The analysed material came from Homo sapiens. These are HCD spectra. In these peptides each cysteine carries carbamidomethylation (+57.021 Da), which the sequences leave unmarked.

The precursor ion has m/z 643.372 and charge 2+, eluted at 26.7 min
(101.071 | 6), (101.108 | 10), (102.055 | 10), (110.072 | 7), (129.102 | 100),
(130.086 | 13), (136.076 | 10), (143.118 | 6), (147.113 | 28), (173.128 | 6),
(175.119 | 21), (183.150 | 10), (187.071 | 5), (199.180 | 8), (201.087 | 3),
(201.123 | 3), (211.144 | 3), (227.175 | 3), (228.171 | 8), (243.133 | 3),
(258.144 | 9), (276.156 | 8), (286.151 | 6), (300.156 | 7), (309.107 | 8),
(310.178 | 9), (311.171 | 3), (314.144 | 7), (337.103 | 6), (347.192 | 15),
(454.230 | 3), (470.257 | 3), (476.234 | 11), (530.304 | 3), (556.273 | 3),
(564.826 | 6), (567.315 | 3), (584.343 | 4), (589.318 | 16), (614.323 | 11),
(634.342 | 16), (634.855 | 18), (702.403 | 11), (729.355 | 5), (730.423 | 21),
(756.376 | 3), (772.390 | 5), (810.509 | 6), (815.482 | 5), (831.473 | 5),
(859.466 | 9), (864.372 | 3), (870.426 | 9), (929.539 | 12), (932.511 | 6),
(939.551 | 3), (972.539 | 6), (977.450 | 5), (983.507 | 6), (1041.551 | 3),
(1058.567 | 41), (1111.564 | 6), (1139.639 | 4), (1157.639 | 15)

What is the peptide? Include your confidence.
- KVENLLLEAEK	0.99

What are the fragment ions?
mz,ion
147.11,y1
276.16,y2
347.19,y3
476.23,y4
589.32,y5
702.40,y6
815.48,y7
929.54,y8
1058.57,y9
1157.64,y10
228.17,b2
584.34,b5
810.51,b7
939.55,b8
1139.64,b10
129.10,y1-H2O
130.09,y1-NH3
258.14,y2-H2O
1041.55,y9-NH3
211.14,b2-NH3
454.23,b4-NH3
567.32,b5-NH3
101.11,a1
634.86,precursor-NH3++
470.26,internal ENLL
102.06,imm(E)

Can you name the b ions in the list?
b2, b5, b7, b8 and b10.

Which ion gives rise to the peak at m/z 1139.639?
The identity of the m/z 1139.639 peak is b10: the first 10 residues (KVENLLLEAE), charge 1+.

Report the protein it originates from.
Rho-associated protein kinase 2 (ROCK2, O75116), residues 749 to 759.

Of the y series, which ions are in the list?
y1, y2, y3, y4, y5, y6, y7, y8, y9 and y10.